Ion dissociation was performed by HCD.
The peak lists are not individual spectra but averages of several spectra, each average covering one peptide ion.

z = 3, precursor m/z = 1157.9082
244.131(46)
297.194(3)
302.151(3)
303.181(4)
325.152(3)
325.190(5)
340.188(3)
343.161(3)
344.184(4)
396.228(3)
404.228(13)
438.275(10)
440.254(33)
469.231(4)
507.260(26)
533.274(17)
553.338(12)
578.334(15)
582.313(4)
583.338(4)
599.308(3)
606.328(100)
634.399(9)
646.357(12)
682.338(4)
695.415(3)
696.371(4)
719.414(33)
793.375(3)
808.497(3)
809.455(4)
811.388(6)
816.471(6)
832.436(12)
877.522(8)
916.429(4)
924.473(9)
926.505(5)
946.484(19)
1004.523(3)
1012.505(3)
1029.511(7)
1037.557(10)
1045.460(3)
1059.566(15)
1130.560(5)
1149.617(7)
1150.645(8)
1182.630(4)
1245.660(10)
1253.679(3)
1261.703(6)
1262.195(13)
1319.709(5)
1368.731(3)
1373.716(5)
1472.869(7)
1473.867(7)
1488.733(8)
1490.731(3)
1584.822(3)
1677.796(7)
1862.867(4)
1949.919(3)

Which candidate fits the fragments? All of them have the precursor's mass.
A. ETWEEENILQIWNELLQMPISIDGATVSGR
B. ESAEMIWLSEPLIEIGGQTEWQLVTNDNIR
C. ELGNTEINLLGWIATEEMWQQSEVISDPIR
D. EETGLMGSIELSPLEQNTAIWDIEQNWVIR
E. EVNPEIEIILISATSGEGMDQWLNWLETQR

Best fit: E
The number of matched b and y ions is 0 for A, 1 for B, 0 for C, 0 for D and 18 for E.

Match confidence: near certain, 99%
Annotated peaks:
ion	m/z
y2	303.18
b3-H2O	325.15
internal-PEI	340.19
b3	343.16
internal-LET	344.18
y3	404.23
internal-PEIE	469.23
y4	533.27
internal-PEIEI	582.31
y5	646.36
b6	682.34
b7-H2O	793.38
b7	811.39
y6	832.44
b8	924.47
y7	946.48
b9	1037.56
y8	1059.57
b10	1150.65
y9	1245.66
y10	1373.72
y11	1488.73
y15	1862.87
y16	1949.92